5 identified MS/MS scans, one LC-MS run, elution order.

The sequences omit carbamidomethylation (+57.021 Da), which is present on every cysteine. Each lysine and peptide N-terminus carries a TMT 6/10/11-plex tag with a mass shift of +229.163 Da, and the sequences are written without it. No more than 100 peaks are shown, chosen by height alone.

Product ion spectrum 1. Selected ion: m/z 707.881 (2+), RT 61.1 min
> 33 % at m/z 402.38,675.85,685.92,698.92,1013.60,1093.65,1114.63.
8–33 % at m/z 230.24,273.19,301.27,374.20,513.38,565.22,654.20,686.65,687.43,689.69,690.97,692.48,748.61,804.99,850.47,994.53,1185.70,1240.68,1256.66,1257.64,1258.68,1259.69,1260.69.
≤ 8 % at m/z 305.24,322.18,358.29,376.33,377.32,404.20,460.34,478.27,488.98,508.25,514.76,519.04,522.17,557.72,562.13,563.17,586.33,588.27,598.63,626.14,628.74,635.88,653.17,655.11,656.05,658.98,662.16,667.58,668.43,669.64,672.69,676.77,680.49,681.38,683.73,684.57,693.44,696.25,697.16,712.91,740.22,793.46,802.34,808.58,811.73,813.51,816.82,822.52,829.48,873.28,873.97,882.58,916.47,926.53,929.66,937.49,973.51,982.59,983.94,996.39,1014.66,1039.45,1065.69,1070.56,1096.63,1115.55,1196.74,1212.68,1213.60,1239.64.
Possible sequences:
1. ATPSTYSGVFR (high)
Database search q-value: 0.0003
Peak identities:
273.19 a1
301.27 b1
305.24 y2-NH3
322.18 y2
374.20 a2
402.38 b2
460.34 y4-H2O
478.27 y4
565.22 y5
586.33 b4
687.43 b5
698.92 prec-H2O(2+)
822.52 a6
829.48 y7
850.47 b6
916.47 y8
937.49 b7
994.53 b8
1013.60 y9
1014.66 y9+i
1093.65 b9
1096.63 y10-H2O
1114.63 y10
1115.55 y10+i
1212.68 a10
1240.68 b10

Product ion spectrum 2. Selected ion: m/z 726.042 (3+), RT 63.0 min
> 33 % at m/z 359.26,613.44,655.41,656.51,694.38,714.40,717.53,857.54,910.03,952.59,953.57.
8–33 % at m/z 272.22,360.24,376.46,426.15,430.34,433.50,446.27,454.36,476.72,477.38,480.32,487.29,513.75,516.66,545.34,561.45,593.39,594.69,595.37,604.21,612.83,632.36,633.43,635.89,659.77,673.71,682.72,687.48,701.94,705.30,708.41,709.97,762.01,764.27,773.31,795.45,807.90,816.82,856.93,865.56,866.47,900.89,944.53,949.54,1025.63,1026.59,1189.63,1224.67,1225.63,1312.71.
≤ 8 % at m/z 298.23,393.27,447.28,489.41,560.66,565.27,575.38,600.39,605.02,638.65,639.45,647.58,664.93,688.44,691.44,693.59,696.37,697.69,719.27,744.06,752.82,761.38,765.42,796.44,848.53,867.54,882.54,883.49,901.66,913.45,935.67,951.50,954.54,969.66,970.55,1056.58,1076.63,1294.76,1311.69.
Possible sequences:
1. AEPQPLSPASSSYSVSSPR (high)
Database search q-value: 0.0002
Peak identities:
272.22 y2
359.26 y3
360.24 y3+i
430.34 b2
446.27 y4
447.28 y4+i
545.34 y5
595.37 b10-H2O(2+)
612.83 y12(2+)
632.36 y6
655.41 b4
691.44 b12(2+)
761.38 y15(2+)
764.27 b13-H2O(2+)
795.45 y7
796.44 y7+i
848.53 b6-NH3
865.56 b6
882.54 y8
951.50 y9-H2O
952.59 b7
969.66 y9
1056.58 y10
1224.67 y12
1294.76 b11
1311.69 y13

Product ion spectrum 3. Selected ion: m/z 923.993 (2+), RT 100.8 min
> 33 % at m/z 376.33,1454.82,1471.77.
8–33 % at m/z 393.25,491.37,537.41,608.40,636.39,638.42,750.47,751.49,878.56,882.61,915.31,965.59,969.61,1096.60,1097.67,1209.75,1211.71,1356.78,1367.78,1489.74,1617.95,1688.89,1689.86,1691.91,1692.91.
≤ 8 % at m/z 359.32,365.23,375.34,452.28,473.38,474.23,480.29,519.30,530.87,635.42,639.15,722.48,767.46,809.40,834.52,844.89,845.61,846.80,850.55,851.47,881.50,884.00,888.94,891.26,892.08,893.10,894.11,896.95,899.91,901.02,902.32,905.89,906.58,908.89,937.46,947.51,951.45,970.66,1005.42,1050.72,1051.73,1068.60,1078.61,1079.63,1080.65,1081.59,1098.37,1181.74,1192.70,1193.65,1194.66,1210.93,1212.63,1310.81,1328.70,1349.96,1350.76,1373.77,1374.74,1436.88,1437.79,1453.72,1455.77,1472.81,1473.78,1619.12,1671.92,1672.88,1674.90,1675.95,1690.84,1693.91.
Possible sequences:
1. YSGVNQSMLFDK (high)
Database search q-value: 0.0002
Peak identities:
365.23 a1
376.33 y1
393.25 b1
452.28 a2
480.29 b2
491.37 y2
537.41 b3
608.40 a4
636.39 b4
638.42 y3
750.47 b5
751.49 y4
850.55 a6
878.56 b6
882.61 y5
915.31 prec-H2O(2+)
947.51 b7-H2O
965.59 b7
969.61 y6
970.66 y6+i
1068.60 a8
1078.61 b8-H2O
1080.65 y7-NH3
1081.59 y7-NH3+i
1096.60 b8
1097.67 y7
1181.74 a9
1194.66 y8-NH3
1209.75 b9
1210.93 b9+i
1211.71 y8
1212.63 y8+i
1310.81 y9
1356.78 b10
1367.78 y10
1436.88 y11-H2O
1453.72 b11-H2O
1454.82 y11
1455.77 y11+i
1471.77 b11
1472.81 b11+i

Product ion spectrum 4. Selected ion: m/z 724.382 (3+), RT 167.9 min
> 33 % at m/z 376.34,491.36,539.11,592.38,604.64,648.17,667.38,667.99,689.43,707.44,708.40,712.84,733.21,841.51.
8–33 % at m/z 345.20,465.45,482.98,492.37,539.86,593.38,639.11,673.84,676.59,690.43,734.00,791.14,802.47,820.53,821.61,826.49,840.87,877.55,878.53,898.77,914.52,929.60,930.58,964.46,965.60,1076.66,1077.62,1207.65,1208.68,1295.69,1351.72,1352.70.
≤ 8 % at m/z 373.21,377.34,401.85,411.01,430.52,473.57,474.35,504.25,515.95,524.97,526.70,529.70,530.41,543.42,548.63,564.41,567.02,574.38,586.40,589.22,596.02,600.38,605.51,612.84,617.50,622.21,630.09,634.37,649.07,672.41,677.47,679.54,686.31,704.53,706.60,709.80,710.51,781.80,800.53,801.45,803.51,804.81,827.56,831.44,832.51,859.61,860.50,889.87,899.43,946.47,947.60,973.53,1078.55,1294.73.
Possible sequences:
1. LTVEQEFMSGIDTDK (high)
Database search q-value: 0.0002
Peak identities:
376.34 y1
377.34 y1+i
465.45 b6(2+)
482.98 y7(2+)
491.36 y2
492.37 y2+i
539.11 b7(2+)
543.42 b3
574.38 y3-H2O
592.38 y3
593.38 y3+i
604.64 b8(2+)
639.11 b9-H2O(2+)
648.17 b9(2+)
667.38 b10-H2O(2+)
672.41 b4
676.59 b10(2+)
689.43 y4-H2O
707.44 y4
708.40 y4+i
733.21 b11(2+)
800.53 b5
801.45 b5+i
802.47 y5-H2O
820.53 y5
840.87 b13(2+)
859.61 y6-H2O
877.55 y6
878.53 y6+i
898.77 b14(2+)
929.60 b6
964.46 y7
1076.66 b7
1077.62 y8-H2O
1207.65 b8
1294.73 b9
1351.72 b10

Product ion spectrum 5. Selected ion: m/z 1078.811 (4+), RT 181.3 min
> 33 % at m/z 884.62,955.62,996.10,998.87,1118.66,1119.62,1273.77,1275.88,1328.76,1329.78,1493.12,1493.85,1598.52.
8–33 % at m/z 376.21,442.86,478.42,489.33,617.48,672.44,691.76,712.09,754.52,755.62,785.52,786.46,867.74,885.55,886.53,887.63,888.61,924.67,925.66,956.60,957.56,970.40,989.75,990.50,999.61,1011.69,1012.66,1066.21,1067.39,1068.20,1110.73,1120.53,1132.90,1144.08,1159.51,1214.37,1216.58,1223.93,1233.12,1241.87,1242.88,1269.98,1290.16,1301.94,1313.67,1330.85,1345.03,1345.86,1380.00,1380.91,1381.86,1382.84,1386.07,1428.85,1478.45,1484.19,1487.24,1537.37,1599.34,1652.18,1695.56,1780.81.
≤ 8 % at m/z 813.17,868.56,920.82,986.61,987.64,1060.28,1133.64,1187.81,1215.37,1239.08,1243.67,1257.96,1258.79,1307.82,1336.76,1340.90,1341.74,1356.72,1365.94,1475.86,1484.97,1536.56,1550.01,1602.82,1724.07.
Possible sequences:
1. DTPELVAYPLPQASSSYMHGGNPSGSVVMVSGLHQLK (high)
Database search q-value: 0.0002
Peak identities:
376.21 y1
489.33 y2
617.48 y3
672.44 b4
754.52 y4
785.52 b5
786.46 b5+i
813.17 b13(2+)
867.74 y5
868.56 y5+i
884.62 b6
885.55 b6+i
920.82 y25(3+)
924.67 y6
925.66 y6+i
955.62 b7
956.60 b7+i
998.87 y18(2+)
1011.69 y7
1012.66 y7+i
1110.73 y8
1118.66 b8
1119.62 b8+i
1132.90 y20(2+)
1214.37 y21(2+)
1241.87 y9
1242.88 y9+i
1257.96 y22(2+)
1328.76 b10
1329.78 b10+i
1340.90 y10
1341.74 y10+i
1345.03 y24(2+)
1493.12 y27(2+)
1536.56 b28(2+)

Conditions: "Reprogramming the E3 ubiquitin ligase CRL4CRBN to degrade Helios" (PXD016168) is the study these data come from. The sample comes from Homo sapiens. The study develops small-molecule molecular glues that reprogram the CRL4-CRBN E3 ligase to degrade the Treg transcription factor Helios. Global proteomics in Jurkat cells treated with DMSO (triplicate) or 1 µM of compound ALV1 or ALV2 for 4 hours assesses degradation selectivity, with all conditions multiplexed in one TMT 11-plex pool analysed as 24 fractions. Conditions of this sample: run type: fraction series; strain: Jurkat; material: cells; health: T-cell acute lymphoblastic leukemia cell line; time: 4 hours; tmt channels: vehicle (DMSO) x3, ALV1 1 µM, ALV2 1 µM; fraction: 23. The enzyme used for digestion was trypsin. MS/MS on Orbitrap Fusion Lumos, fragmentation by CID. The fragment scans are low resolution (about ±0.5 m/z).